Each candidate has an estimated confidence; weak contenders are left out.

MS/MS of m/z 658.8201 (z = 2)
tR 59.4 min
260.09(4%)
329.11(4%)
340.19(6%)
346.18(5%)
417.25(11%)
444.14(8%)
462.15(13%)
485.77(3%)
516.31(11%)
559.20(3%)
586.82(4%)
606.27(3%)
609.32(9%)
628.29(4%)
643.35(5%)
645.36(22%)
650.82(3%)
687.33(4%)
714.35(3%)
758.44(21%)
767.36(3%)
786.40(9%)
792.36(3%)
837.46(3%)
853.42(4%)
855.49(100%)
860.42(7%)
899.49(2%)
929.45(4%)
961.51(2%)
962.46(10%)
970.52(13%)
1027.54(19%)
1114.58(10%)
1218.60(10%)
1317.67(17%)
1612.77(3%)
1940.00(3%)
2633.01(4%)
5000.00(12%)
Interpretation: SDSGDPLEVLER
How sure: 50%
Other possibilities: SDSGDPIEVLER - 50%
These differ only by I and L, which have the same mass.
Measured neutral mass: 1315.626 Da
Peak identities (best match): 855.49 is y7; 645.36 is y5; 758.44 is y6; 1027.54 is y9; 970.52 is y8; 462.15 is b5; 516.31 is y4; 417.25 is y3; 1114.58 is y10; 444.14 is b5-H2O; 260.09 is internal DSG; 329.11 is b4-H2O; 559.20 is b6; 485.77 is y8++

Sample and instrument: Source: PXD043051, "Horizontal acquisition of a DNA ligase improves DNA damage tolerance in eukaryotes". Sample source (organism): Adineta vaga. Conditions of this sample: material: whole animal soluble protein extract. Protein digestion was performed with trypsin. Instrument used: timsTOF Pro.